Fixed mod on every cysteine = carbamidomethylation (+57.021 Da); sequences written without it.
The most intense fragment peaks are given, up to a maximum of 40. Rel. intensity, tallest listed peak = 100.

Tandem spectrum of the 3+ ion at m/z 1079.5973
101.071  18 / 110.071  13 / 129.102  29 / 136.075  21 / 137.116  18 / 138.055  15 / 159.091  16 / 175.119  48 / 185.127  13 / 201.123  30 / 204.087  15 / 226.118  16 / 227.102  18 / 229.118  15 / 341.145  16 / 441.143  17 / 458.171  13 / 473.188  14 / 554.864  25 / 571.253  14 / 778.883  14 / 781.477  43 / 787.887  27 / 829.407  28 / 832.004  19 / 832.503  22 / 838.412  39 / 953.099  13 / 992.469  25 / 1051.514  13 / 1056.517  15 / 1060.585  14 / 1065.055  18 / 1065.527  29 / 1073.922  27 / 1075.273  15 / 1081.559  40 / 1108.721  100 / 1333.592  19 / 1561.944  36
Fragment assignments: 101.071 [Q immonium] | 136.075 [Y immonium] | 175.119 [y1+] | 201.123 [a2+] | 226.118 [internal-PQ] | 227.102 [internal-PE] | 229.118 [b2+] | 341.145 [internal-PEN] | 473.188 [b4+] | 554.864 [y9++] | 778.883 [b13-H2O++] | 781.477 [y13++] | 787.887 [b13++] | 829.407 [b7+] | 832.004 [y14++] | 832.503 [y14++ 13C] | 838.412 [b14++] | 992.469 [b8+] | 1056.517 [b18-NH3++] | 1073.922 [precursor-NH3+++] | 1108.721 [y9+] | 1333.592 [b11+] | 1561.944 [y13+]
Top candidate: DLDELSRYPEDKITPENLPQILLQLKR [strong, 90%]
Modified residues: none; Precursor mass error: +7.7 ppm; Explained intensity: 68%; Source protein: Matrin-3 (MATR3, P43243); Protein's organism: Homo sapiens

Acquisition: Origin (species): Homo sapiens. Conditions of this sample: material: prostate tissue (FFPE radical prostatectomy); extract: whole cell protein extract, SAX fractionated; method: Super-SILAC spike-in reference, Q Exactive. The peptides come from proteins digested with trypsin. Precursor fragmentation: HCD.